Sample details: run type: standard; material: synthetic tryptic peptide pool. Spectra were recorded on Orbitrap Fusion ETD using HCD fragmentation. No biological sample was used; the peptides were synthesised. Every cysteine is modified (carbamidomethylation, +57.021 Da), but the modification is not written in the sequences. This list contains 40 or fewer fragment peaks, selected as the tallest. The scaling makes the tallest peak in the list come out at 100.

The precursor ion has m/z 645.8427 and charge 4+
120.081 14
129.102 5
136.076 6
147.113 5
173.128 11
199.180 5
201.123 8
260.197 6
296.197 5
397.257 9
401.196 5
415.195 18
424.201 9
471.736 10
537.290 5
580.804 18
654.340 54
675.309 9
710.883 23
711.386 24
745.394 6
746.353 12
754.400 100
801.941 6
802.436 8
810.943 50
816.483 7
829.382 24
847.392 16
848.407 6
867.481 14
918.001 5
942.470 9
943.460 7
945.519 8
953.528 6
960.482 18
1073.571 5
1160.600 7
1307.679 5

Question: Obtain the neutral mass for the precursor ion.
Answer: Subtract 1.00728 from the m/z and multiply the result by 4: 2579.342 Da.

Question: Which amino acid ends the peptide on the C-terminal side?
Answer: The residue is lysine (K).

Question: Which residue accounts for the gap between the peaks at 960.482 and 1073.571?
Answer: Difference 113.089, in line with leucine or isoleucine (L/I) (residue mass 113.084).

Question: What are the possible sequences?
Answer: FPSQSQATLLSIFSQEYQKHIK [firm]

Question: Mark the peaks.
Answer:
* 147.113 = y1
* 260.197 = y2
* 397.257 = y3
* 816.483 = y6
* 945.519 = y7
* 537.290 = y8^2
* 580.804 = y9^2
* 1307.679 = y10
* 654.340 = y10^2
* 710.883 = y11^2
* 754.400 = y12^2
* 810.943 = y13^2
* 867.481 = y14^2
* 918.001 = y15^2
* 953.528 = y16^2
* 675.309 = b6
* 746.353 = b7
* 847.392 = b8
* 960.482 = b9
* 1073.571 = b10
* 1160.600 = b11
* 129.102 = y1-H2O
* 745.394 = y12-H2O^2
* 801.941 = y13-H2O^2
* 802.436 = y13-NH3^2
* 829.382 = b8-H2O
* 942.470 = b9-H2O
* 943.460 = b9-NH3
* 173.128 = internal LS-CO
* 201.123 = internal LS
* 415.195 = internal QSQA
* 120.081 = imm(F)
* 136.076 = imm(Y)
* 711.386 = y11^2+i
* 848.407 = b8+i

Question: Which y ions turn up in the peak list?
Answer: y1, y2, y3, y6, y7, y8, y9, y10, y11, y12, y13, y14, y15 and y16.

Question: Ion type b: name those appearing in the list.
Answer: b6, b7, b8, b9, b10 and b11.

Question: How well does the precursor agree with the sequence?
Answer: The m/z calculates to 645.8419, so the error is +1.3 ppm.

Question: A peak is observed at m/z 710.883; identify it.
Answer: The signal at m/z 710.883 is annotated y11^2: the last 11 residues (IFSQEYQKHIK), charge 2+.